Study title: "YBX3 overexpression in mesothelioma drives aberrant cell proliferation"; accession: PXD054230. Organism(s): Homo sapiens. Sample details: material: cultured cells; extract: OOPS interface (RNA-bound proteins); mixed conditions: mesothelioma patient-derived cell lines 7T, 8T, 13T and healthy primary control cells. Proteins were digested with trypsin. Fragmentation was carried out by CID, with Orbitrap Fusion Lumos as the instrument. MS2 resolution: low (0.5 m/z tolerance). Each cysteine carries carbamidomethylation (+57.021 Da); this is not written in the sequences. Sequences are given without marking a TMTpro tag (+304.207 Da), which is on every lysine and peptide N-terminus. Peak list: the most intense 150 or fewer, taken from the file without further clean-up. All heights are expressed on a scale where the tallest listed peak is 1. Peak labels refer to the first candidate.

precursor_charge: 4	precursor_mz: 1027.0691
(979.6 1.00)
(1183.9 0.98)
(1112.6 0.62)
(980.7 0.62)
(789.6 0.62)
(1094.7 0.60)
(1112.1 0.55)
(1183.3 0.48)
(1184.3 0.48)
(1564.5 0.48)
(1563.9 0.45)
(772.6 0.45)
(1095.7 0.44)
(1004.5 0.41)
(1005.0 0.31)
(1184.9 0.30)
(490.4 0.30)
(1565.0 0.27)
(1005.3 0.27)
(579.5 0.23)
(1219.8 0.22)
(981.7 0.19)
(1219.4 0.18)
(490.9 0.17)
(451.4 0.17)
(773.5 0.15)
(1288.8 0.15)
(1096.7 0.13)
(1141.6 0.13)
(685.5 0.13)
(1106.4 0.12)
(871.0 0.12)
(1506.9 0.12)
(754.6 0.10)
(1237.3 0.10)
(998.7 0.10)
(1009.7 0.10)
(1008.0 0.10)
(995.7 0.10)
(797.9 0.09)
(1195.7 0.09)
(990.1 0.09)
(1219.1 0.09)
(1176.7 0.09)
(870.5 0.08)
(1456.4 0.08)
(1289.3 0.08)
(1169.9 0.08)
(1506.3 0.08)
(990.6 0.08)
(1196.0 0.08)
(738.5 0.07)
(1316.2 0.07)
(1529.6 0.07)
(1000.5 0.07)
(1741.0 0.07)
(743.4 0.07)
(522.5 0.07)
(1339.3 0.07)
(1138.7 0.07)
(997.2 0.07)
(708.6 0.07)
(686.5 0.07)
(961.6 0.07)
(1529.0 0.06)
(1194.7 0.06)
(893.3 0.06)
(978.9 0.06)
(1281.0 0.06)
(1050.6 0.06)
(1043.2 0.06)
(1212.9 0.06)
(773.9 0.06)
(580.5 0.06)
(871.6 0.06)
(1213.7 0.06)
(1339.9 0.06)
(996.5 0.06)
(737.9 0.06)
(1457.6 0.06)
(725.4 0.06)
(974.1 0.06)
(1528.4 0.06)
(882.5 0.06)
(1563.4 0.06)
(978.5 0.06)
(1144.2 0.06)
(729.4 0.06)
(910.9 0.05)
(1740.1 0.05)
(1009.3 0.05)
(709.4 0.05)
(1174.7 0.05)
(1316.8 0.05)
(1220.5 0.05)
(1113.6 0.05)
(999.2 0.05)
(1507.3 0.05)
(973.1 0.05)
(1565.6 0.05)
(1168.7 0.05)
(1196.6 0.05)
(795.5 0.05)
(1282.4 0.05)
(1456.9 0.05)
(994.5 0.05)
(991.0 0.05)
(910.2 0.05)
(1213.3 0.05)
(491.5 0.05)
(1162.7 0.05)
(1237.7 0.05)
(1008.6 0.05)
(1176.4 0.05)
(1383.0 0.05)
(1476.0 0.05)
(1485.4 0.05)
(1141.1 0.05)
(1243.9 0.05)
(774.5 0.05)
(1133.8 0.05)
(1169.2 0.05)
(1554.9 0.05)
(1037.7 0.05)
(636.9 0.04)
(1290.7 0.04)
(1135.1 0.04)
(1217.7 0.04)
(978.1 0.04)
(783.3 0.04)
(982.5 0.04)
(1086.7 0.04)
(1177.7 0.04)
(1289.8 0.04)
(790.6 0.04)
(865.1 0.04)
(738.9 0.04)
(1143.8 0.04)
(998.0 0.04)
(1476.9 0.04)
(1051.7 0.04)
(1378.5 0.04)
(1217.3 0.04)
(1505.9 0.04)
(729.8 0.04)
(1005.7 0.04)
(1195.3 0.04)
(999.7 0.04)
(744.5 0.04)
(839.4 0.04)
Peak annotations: y_1+ +K at 451.4, y_2+ +A at 522.5, y_3+ +G at 579.5, y_4+ +E at 708.6, y_5+ +S at 795.5, y_6+ +S at 882.5, y_7+ +P at 979.6, y_7++ at 490.4, y_8+ +A at 1050.6, y_10+ +GS at 1194.7, y_15+ at 1740.1, y_15++ at 870.5, y_16++ +K at 1086.7, y_17++ +N(deam) at 1144.2, y_18++ +W at 1237.3, y_20++ +SA at 1316.2, y_24+++ at 1004.5, y_27+++ +PPQ at 1112.1, b_4+ at 685.5, b_5+ +S at 772.6, b_8+ +PPQ at 1094.7, b_17++ at 1183.9, b_20++ +PLT at 1339.3, b_22++ +SF at 1456.4, b_24++ +GS at 1528.4, b_25++ +A at 1563.9, y_7-H2O+ at 961.6, y_10-H2O+ at 1176.7, b_5-H2O+ at 754.6, b_10+ or b_19++ at 1288.8, y_3+ M+1 at 580.5, b_4+ M+1 at 686.5, b_5+ M+1 at 773.5, y_7+ M+1 at 980.7, y_8+ M+1 at 1051.7, b_8+ M+1 at 1095.7, y_15+ M+1 at 1741.0
Peptide call: LGPISPPQPPSVSAWN(deam)KPLTSFGSAPSSEGAK, 75%; or LGPISPPQPPSVSAWNKPLTSFGSAPSSEGAK at M+1, 10%; or something unlisted, 15%
Organism: Homo sapiens
Observed mass: 4104.247 Da